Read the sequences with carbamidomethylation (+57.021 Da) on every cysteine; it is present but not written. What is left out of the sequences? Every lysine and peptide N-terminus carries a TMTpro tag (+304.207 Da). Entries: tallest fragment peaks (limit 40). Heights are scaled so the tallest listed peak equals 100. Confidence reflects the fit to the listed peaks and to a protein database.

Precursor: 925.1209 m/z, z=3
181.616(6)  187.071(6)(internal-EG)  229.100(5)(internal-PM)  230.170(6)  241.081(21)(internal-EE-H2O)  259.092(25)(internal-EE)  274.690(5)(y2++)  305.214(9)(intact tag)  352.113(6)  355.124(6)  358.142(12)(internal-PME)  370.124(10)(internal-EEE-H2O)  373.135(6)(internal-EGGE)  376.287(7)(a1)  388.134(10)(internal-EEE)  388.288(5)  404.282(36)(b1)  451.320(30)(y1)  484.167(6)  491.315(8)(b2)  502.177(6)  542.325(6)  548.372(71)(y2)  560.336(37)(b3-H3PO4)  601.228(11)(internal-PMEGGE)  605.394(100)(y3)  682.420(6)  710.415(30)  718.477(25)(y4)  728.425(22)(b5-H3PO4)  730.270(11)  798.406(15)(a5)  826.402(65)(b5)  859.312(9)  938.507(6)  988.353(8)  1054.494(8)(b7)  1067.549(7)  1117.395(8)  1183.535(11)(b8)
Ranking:
1. VSS[Phospho]PAPMEGGEEEEELLGPK [firm]
Precursor mass error: -0.6 ppm | Share of listed intensity explained: 81% | Cleavages seen: 9 of 19 | Taxon: Homo sapiens | Precursor neutral mass: 2772.341 Da | Order taken from the database: S3-A5, P6-M7, G9-L16

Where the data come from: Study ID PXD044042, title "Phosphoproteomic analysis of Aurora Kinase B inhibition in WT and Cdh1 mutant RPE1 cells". Material from Homo sapiens was analysed. Recorded for this sample: strain: RPE1; material: cells; tmt mix: wild type and Cdh1 mutant, barasertib and untreated. The protease used was trypsin. Instrument: Orbitrap Eclipse; fragmentation: HCD.